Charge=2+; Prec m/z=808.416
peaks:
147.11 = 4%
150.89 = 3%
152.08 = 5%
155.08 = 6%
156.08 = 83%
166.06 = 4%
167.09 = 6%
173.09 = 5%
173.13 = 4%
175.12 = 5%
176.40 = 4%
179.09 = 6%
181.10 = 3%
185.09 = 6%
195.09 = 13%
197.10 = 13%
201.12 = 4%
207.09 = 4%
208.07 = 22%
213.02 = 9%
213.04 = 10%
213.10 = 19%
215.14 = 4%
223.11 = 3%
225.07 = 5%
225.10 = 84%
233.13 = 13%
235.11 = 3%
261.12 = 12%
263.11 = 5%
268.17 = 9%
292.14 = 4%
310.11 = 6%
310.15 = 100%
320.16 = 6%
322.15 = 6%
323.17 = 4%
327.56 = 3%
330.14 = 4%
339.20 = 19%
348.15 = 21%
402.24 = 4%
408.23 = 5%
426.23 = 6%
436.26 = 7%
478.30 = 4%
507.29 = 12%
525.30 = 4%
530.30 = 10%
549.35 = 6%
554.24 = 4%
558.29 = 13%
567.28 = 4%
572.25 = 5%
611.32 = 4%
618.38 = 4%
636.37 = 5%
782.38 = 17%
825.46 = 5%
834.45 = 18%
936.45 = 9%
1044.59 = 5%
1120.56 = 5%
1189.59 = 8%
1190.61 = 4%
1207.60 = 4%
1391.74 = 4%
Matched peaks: 156.08 y1 +H, 213.10 y2 +G, 310.15 y3 +P, 567.28 y6 +ASV, 834.45 y9 +PGL, 1044.59 y11 +PL, 1391.74 y14 +PYS, 225.10 b2 +SH, 322.15 b3 +P, 572.25 b5 +YS, 782.38 b7 +PL, 936.45 b9 +PG, 1120.56 b11 +LA, 1207.60 b12 +S, 195.09 y2-18, 207.09 b2-18, 554.24 b5-18, 1189.59 b12-18, 197.10 a2, 155.08 internal PG, 185.09 internal SP, 233.13 internal PY-28, 261.12 internal PY, 268.17 internal LPG, 330.14 internal PYS-18, 339.20 internal PGLA, 348.15 internal PYS, 426.23 internal PGLAS, 478.30 internal PLPGL, 558.29 internal PYSPL
Best hit: SHPYSPLPGLASVPGH (prob. 0.99)
Formula: C74H110N20O21; Theoretical neutral mass: 1614.8154 Da; Backbone bonds with an ion: 11 of 15; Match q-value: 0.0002; From protein: Fos-related antigen 2 (FOSL2, P15408); Protein positions: 79-94; Measured neutral mass: 1614.817 Da; Termini: one end was not made by the enzyme

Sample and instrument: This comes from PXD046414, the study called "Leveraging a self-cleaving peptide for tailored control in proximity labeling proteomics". Derived from Homo sapiens. Recorded for this sample: material: cells; extract: streptavidin pull-down of biotinylated proteins. Proteins were proteolysed with trypsin. MS instrument: Q Exactive HF. The peak lists were processed by MaxQuant, which moves fragments of known charge to their 1+ m/z.